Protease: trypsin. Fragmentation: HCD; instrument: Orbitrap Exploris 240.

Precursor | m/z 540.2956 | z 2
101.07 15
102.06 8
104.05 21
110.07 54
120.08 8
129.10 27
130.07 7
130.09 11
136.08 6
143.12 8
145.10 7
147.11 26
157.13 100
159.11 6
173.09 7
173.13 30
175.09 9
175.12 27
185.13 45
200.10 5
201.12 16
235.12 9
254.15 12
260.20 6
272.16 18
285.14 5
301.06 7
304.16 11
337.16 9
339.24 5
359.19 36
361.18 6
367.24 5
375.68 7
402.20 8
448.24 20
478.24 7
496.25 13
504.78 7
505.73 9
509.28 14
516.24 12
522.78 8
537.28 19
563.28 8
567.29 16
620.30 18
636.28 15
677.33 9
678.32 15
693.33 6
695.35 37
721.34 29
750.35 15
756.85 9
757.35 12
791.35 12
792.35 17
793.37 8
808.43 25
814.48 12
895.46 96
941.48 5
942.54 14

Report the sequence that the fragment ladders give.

Charge 2+ and m/z 540.2956 put the neutral mass of the precursor at 1078.577 Da.

From the C-terminus, the y series, with water plus one proton (19.018) as its origin:
y1 147.11: +128.09 = K
y3 359.19: +212.08 = a gap (could be D + P, in either order)
y4 496.25: +137.06 = H
y5 567.29: +71.04 = A
y6 695.35: +128.06 = Q
y7 808.43: +113.08 = L/I
y8 895.46: +87.03 = S
Taking the last y ion from MH+ leaves 184.12 = a gap (could be A + L/I, in either order)

Beginning at a proton (1.007), read the b ions from the N-terminus:
b2 185.13: +184.12 = a gap (could be A + L/I, in either order)
b3 272.16: +87.03 = S

Partial sequence: (184.12 Da)SLQAH(212.08 Da)K. I and L are not distinguished.

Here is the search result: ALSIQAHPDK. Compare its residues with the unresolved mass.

Gap 184.12 -> AL (184.121)
Gap 212.08 -> PD (212.080)
Total: 1078.577 Da calculated, 1078.577 Da from the precursor.

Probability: 99%
Fragment matches:
101.07	imm Q
110.07	imm H
129.10	y1-H2O
130.09	y1-NH3
147.11	y1
157.13	a2
173.13	int LS-CO
185.13	b2
200.10	int QA
201.12	int LS
235.12	int HP
254.15	b3-H2O
272.16	b3
337.16	int QAH
359.19	y3
367.24	b4-H2O
448.24	y8²⁺
478.24	y4-H2O
496.25	y4
504.78	y9²⁺
567.29	y5
677.33	y6-H2O
678.32	y6-NH3
695.35	y6
808.43	y7
895.46	y8